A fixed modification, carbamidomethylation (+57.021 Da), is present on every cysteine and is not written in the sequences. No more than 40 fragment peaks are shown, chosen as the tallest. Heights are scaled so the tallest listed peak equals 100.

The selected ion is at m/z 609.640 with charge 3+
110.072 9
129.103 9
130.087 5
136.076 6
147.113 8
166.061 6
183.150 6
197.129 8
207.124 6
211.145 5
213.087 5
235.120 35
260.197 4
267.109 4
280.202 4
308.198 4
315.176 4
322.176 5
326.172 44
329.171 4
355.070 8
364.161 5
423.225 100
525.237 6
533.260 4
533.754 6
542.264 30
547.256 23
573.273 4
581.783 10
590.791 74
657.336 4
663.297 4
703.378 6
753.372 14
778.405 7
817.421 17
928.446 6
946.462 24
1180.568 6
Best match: (pyro)-QIPPLDPHENGNNGTIK
Reliability: 99%
Other candidates: -
Formula: C79H123N23O27; Calculated monoisotopic mass: 1825.8959 Da; Precursor neutral mass: 1825.898 Da
Peak labels:
147.113: y1
260.197: y2
703.378: y7
817.421: y8
946.462: y9
542.264: y10^2
1180.568: y11
590.791: y11^2
753.372: y14^2
322.176: b3
129.103: y1-18
130.087: y1-17
928.446: y9-18
533.260: y10-18^2
533.754: y10-17^2
581.783: y11-18^2
197.129: a2
183.150: int. IP-28
207.124: int. PH-28
211.145: int. IP
213.087: int. DP
235.120: int. PH
267.109: int. HE
308.198: int. IPP
326.172: int. PLD
364.161: int. PHE
423.225: int. PPLD
657.336: int. PPLDPH
110.072: imm. H

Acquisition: This one is from Homo sapiens. The digest was prepared with trypsin. For these spectra the fragmentation method was HCD.